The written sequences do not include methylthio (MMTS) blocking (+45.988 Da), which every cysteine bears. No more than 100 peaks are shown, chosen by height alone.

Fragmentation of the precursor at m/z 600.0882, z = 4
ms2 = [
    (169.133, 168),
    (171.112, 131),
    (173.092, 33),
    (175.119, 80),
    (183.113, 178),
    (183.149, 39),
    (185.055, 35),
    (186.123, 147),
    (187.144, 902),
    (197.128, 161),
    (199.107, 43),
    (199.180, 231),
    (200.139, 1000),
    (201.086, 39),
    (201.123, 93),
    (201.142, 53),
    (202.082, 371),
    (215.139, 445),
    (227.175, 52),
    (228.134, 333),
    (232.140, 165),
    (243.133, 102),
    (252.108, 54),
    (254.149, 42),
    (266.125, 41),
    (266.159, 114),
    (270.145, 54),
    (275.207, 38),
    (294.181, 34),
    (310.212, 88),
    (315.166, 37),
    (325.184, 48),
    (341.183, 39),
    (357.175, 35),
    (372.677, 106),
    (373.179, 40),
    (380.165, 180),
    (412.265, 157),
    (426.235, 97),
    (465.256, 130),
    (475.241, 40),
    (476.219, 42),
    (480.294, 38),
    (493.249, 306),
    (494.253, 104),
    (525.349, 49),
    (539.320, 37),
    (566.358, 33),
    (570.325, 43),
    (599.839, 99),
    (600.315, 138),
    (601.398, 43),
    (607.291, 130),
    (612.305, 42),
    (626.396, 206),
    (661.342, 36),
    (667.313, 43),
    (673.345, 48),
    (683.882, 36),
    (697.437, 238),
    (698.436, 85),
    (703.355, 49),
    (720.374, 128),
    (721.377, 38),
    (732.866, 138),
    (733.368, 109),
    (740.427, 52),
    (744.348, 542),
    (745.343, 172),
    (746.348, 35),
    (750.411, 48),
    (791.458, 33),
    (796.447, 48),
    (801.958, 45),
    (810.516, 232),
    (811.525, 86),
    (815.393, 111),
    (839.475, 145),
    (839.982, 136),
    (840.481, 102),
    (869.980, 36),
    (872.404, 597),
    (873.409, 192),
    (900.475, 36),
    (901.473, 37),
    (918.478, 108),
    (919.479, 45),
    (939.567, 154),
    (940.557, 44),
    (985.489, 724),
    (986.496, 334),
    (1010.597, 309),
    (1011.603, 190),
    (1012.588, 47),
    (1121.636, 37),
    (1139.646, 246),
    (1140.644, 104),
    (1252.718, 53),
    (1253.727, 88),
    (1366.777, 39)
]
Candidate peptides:
1. NIAGHNIPTLNLEAELATLHKK, confident, 99%
Formula: C106H177N31O32
Explained intensity: 42%
Bond coverage: 16 of 21
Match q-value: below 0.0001
Protein: 5-aminolevulinate synthase, mitochondrial (HEM1, P09950)
Taxon: Saccharomyces cerevisiae
Assigned peaks: a2 = 200.14 | a2 M+1 = 201.14 | b2 = 228.13 | AGH internal = 266.13 | y2 = 275.21 | NIP internal = 325.18 | NLE internal = 357.18 | AGHN internal = 380.17 | y3 = 412.27 | NIPT internal = 426.24 | a5 = 465.26 | b5-H2O = 475.24 | b5-NH3 = 476.22 | TLHK internal = 480.29 | b5 = 493.25 | b5 M+1 = 494.25 | y4 = 525.35 | PTLNL internal = 539.32 | y10 2+ = 570.33 | b6 = 607.29 | y5 = 626.40 | y12 2+ = 683.88 | y6 = 697.44 | y6 M+1 = 698.44 | b7-NH3 = 703.36 | b7 = 720.37 | b7 M+1 = 721.38 | y13 2+ = 740.43 | y7 = 810.52 | y7 M+1 = 811.53 | y15 2+ = 839.48 | y15 2+ M+1 = 839.98 | y15 2+ M+2 = 840.48 | b9-H2O = 900.48 | b9-H2O M+1 = 901.47 | b9 = 918.48 | b9 M+1 = 919.48 | y8 = 939.57 | y9 = 1010.60 | y9 M+1 = 1011.60 | y10-H2O = 1121.64 | y10 = 1139.65 | y10 M+1 = 1140.64 | y11 = 1252.72 | y12 = 1366.78

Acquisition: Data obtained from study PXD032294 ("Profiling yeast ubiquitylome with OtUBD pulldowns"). Sample from Saccharomyces cerevisiae. Experimental condition: material: whole cell lysate, affinity pulldown eluate; medium: YPD; time: mid-exponential phase. Digestion: trypsin. Instrument for these spectra: Q Exactive.